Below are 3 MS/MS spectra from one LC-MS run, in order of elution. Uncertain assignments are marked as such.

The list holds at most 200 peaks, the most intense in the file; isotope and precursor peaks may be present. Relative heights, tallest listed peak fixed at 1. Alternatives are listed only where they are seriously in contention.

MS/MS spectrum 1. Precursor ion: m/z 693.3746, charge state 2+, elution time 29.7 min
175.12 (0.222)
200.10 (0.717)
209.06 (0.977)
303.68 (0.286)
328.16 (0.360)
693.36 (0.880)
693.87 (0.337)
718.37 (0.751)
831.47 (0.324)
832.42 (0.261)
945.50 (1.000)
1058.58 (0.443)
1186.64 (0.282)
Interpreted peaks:
- y1, 175.12
- b2, 200.10
- b3, 328.16
- y6, 832.42
- y7, 945.50
- y8, 1058.58
- y9, 1186.64
Candidates: {"AQQIID[+57.0215]DELKR": "very low, 20%", "AQQIIDD[+57.0215]ELKR": "very low, 20%", "AQQIIDDE[+57.0215]LKR": "very low, 20%", "AQQIIDDELK[+57.0215]R": "very low, 5%"}
These differ only in where the modification sits.
Precursor neutral mass: 1384.735 Da

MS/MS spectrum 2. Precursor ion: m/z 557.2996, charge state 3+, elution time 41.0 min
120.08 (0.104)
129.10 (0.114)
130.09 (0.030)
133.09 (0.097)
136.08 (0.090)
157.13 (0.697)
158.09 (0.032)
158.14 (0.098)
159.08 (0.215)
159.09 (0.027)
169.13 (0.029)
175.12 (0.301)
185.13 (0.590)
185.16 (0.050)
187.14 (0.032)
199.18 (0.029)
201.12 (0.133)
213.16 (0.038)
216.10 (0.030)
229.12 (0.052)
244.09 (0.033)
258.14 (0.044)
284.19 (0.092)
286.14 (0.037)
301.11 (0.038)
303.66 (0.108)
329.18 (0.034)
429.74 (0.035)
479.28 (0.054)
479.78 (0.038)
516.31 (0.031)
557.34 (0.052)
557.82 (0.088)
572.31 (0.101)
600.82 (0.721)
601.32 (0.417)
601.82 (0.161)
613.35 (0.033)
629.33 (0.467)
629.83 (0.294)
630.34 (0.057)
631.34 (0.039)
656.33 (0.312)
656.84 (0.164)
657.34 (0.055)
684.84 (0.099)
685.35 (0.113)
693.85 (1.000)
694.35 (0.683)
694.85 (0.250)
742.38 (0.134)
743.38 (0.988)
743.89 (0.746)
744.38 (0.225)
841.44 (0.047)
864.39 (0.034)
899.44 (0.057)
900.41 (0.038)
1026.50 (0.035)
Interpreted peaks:
- a2, 157.13
- y1-NH3, 158.09
- a2 iso1, 158.14
- y1, 175.12
- b2, 185.13
- int(LV-CO), 185.16
- int(VE-CO), 201.12
- int(LV), 213.16
- int(GE[+57.0215]-CO), 216.10
- int(VE), 229.12
- int(GE[+57.0215]), 244.09
- int(E[+57.0215]V-CO), 258.14
- b3, 284.19
- int(E[+57.0215]V), 286.14
- int(GGE[+57.0215]), 301.11
- y7^2, 429.74
- y8^2, 479.28
- y8^2 iso1, 479.78
- y9^2, 572.31
- y10^2, 600.82
- y10^2 iso1, 601.32
- y10^2 iso2, 601.82
- y11^2, 629.33
- y11^2 iso1, 629.83
- y12-H2O^2, 684.84
- y12-H2O^2 iso1, 685.35
- y12^2, 693.85
- y12^2 iso1, 694.35
- y12^2 iso2, 694.85
- y6-NH3, 742.38
- y13^2, 743.38
- y13^2 iso1, 743.89
- y13^2 iso2, 744.38
- y7-NH3, 841.44
Candidates: {"ALVEGGE[+57.0215]VVEALRDR": "moderate, 70%"}
Precursor neutral mass: 1668.877 Da

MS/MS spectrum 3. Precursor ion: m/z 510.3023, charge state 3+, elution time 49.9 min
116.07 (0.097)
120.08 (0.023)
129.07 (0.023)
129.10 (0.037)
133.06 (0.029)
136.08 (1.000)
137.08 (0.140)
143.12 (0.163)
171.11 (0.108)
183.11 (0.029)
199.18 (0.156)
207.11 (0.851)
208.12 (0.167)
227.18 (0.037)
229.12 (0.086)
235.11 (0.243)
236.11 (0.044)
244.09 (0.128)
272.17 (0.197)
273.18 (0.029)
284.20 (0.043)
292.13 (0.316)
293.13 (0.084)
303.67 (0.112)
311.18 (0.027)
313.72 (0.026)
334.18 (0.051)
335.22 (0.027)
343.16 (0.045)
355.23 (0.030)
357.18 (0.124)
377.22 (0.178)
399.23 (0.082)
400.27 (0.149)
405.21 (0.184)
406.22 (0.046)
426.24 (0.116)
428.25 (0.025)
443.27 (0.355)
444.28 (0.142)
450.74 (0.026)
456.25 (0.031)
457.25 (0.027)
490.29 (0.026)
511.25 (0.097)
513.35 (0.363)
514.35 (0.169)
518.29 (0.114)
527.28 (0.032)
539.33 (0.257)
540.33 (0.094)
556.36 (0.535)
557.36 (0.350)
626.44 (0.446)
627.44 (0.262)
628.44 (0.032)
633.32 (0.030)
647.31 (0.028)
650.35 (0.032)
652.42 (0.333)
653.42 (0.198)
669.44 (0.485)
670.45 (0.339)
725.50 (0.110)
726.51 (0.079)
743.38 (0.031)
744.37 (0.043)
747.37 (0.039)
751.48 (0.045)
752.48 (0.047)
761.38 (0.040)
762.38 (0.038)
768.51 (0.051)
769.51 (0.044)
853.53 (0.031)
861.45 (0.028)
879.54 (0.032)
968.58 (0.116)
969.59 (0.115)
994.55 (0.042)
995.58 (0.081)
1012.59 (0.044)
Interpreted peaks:
- y1, 116.07
- Y immonium, 136.08
- Y immonium iso1, 137.08
- int(GL-CO), 143.12
- int(GL), 171.11
- int(LI-CO), 199.18
- a2, 207.11
- a2 iso1, 208.12
- int(LI), 227.18
- int(ID), 229.12
- b2, 235.11
- b2 iso1, 236.11
- int(DQ), 244.09
- y2, 272.17
- y2 iso1, 273.18
- int(GLI), 284.20
- b3, 292.13
- b3 iso1, 293.13
- int(YGL), 334.18
- y5^2, 335.22
- int(DQV), 343.16
- int(IDQ), 357.18
- a4, 377.22
- int(GLID), 399.23
- b4, 405.21
- b4 iso1, 406.22
- y3-NH3, 426.24
- y3, 443.27
- y3 iso1, 444.28
- int(IDQV), 456.25
- y4-NH3, 539.33
- y4-NH3 iso1, 540.33
- y4, 556.36
- y4 iso1, 557.36
- b6, 633.32
- y5-NH3, 652.42
- y5-NH3 iso1, 653.42
- y5, 669.44
- y5 iso1, 670.45
- b7-H2O, 743.38
- y6-NH3, 751.48
- b7, 761.38
- y6, 768.51
- y6 iso1, 769.51
- y7-NH3, 879.54
Candidates: {"AYGLIDQVLLK[+43.0058]RP": "high, 90%"}
Calculated monoisotopic mass: 1527.8773 Da; Precursor neutral mass: 1527.885 Da

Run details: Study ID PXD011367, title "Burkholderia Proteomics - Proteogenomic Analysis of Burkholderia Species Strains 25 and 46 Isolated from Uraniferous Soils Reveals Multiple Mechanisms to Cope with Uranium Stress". This sample is of Burkholderia sp. H5.7(2011) origin. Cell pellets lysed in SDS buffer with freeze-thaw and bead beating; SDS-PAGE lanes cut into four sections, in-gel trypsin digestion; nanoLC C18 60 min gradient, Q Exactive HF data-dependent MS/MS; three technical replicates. Conditions of this sample: strain: SRS-46; genome: SAMN08567954; material: cells; treatment: uranyl nitrate; dose: 1000 µM uranium; time: 1 day; medium: 4 M medium with 0.04% yeast extract. The peptides come from proteins digested with trypsin.